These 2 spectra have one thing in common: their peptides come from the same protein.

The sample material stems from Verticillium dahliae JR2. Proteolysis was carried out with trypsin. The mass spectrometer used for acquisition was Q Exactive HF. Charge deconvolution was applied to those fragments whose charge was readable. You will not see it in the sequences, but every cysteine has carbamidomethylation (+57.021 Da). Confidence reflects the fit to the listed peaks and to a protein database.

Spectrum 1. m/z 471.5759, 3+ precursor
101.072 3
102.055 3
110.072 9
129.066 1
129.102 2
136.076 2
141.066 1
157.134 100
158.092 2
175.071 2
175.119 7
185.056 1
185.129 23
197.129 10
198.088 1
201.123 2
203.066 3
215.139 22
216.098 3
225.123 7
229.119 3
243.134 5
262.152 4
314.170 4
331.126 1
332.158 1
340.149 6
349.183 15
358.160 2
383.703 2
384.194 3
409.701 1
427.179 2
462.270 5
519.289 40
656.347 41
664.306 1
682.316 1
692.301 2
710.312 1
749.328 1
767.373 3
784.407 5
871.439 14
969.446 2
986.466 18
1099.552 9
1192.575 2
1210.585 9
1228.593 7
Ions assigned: y1 = 175.119, y2 = 262.152, y3 = 349.183, y4 = 462.270, y5 = 519.289, y6 = 656.347, y7 = 784.407, y8 = 871.439, y9 = 986.466, y10 = 1099.552, y11 = 1228.593, b2 = 185.129, b3 = 314.170, y1-NH3 = 158.092, y3-NH3 = 332.158, y7-NH3 = 767.373, y7-H2O++ = 383.703, y7-NH3++ = 384.194, y9-NH3 = 969.446, y11-H2O = 1210.585, a2 = 157.134, int SS = 175.071, int DS-H2O = 185.056, int SQ-H2O = 198.088, int IS = 201.123, int DS = 203.066, int IE-CO = 215.139, int SQ = 216.098, int IE-H2O = 225.123, int LD = 229.119, int IE = 243.134, int DSQ = 331.126, int ELD-H2O = 340.149, int ELD = 358.160, immonium Q = 101.072, immonium E = 102.055, immonium H = 110.072
Plausible peptides:
  AIELDSQHGISSR (99%)

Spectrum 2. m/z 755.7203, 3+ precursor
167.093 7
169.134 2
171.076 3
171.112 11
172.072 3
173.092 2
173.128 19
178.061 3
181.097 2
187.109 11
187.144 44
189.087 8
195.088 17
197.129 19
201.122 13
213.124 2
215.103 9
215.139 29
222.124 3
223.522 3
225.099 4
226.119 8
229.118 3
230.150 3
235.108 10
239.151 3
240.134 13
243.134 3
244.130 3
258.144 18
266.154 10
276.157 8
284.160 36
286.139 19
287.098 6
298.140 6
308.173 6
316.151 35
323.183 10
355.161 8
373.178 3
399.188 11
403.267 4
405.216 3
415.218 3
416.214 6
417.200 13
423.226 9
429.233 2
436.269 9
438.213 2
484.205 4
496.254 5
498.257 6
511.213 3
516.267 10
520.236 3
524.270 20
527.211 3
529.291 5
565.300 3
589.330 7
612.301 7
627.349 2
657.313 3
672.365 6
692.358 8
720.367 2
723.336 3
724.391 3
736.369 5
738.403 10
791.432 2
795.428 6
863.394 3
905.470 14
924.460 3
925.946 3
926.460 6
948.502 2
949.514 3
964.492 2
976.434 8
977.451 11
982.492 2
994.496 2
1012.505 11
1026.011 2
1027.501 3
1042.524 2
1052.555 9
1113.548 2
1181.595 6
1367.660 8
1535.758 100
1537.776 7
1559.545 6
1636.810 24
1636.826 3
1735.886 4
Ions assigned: y2 = 276.157, y3 = 423.226, y4 = 524.270, y6 = 724.391, y7 = 795.428, y8 = 924.460, y9 = 1052.555, y10 = 1181.595, y12 = 1367.660, y14 = 1535.758, y15 = 1636.810, y16 = 1735.886, y17++ = 925.946, y18++ = 982.492, y19++ = 1026.011, b2 = 215.139, y2-H2O = 258.144, y3-H2O = 405.216, b2-H2O = 197.129, b3-H2O = 284.160, a2 = 187.144, int TS-H2O = 171.076, int AT = 173.092, int SL-CO = 173.128, int DV-CO = 187.109, int TS = 189.087, int SL = 201.122, int DV = 215.103, int PAG = 226.119, int LD = 229.118, int SLD-H2O = 298.140, int SLD = 316.151, int PAGE = 355.161, int SLDV = 415.218, int TSLD = 417.200, int LDVT = 429.233, int PAGEE = 484.205, int PAGEEK = 612.301
Plausible peptides:
  ITSLDVTPAGEEKEATVTFEK (99%)

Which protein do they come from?
RRM domain-containing protein (BJF96_g6630, A0A2J8E3J2).

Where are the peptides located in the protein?
ITSLDVTPAGEEKEATVTFEK (30-50), AIELDSQHGISSR (127-139).

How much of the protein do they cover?
34 of 276 residues, which is 12%.